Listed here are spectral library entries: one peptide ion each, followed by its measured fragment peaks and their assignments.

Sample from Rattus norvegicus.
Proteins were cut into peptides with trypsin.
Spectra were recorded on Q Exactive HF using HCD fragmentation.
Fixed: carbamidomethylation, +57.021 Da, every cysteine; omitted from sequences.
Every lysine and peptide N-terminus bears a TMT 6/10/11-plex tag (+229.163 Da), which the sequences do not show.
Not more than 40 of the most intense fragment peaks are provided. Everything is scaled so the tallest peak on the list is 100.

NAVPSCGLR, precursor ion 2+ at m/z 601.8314
100.113 11
110.072 15
112.087 11 immonium R-NH3
158.093 11 y1-NH3+
175.119 72 y1+
216.724 10
218.285 12
230.171 72 cleaved tag
248.182 28
343.209 28
352.214 57
374.216 9
376.276 79
415.250 25 b2+
453.737 12
501.326 8
504.335 15
514.320 48 b3+
545.245 10
569.826 100
569.972 32
570.318 58
575.979 18
576.311 11
587.799 8
592.829 17 precursor-H2O++
593.320 20 precursor-NH3++
689.341 30 y6+
713.400 14
779.915 11
788.410 10 y7+
796.443 14
807.388 17
814.441 8
859.445 9 y8+
915.454 9 b7+
973.491 8
1005.480 19
1044.542 16
1045.529 43
ID confidence: almost certain